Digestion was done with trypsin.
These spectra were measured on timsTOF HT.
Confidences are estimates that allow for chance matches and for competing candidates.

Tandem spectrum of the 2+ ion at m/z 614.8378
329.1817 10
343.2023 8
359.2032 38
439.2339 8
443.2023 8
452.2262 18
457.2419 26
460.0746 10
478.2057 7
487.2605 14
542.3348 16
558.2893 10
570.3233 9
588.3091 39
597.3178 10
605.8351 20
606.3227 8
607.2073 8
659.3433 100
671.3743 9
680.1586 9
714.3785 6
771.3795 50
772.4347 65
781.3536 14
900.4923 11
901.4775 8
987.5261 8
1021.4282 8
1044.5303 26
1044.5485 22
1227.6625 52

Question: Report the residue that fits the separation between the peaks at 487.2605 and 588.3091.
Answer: The residue matching the gap of 101.0486 is threonine (T), residue mass 101.0477.

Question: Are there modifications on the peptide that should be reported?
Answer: None to report.

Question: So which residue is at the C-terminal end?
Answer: It is arginine (R).

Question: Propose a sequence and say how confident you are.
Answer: ALGSQIATQPSR
Confidence in the match: 0.99

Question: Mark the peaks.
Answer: b4 = 329.1817; y3 = 359.2032; b5-H2O = 439.2339; b5 = 457.2419; y4 = 487.2605; b6 = 570.3233; y5 = 588.3091; precursor-H2O^2+ = 605.8351; precursor-NH3^2+ = 606.3227; y6 = 659.3433; y7 = 772.4347; y8 = 900.4923; y9 = 987.5261; y10 = 1044.5485

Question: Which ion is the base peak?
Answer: The ion y6 gives the peak at m/z 659.3433; it corresponds to the last 6 residues (ATQPSR), charge 1+.

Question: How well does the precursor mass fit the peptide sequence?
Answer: Calculation gives m/z 614.8359, hence an error of +3.2 ppm.